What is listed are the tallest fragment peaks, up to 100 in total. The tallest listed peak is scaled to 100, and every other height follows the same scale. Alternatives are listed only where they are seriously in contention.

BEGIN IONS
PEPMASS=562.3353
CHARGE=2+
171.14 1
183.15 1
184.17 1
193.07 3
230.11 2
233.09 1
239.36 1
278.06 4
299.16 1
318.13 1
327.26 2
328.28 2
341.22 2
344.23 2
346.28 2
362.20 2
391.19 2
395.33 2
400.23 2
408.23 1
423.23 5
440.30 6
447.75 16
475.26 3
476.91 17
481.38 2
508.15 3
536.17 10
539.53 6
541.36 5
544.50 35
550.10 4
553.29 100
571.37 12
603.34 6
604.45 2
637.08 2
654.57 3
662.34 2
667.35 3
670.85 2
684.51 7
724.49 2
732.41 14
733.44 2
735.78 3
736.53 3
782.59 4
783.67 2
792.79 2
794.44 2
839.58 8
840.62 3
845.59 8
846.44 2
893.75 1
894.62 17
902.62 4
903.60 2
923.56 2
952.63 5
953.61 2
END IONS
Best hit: QTPIIMLTAK(+8) - fairly confident
PTMs: a heavy SILAC label on K10
Precursor mass error: -0.1 ppm
Matched intensity: 16%
Neutral mass: 1122.656 Da
Order taken from the database: Q1-T2, P3-I5, M6-K10
Annotated peaks:
894.62	y8
447.75	y8 2+
571.37	y5
423.23	b4-NH3
952.63	b9-NH3
230.11	b2
953.61	b9-NH3 isotope

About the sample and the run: Organism(s): Staphylococcus aureus subsp. aureus str. Newman. Experimental condition: strain: Newman; material: cells; medium: chemically defined medium without methionine; treatment: methionine addition after methionine deprivation; dose: 10 mM methionine. The peptides result from digestion with trypsin. Fragment masses are of low resolution, good to about 0.5 m/z.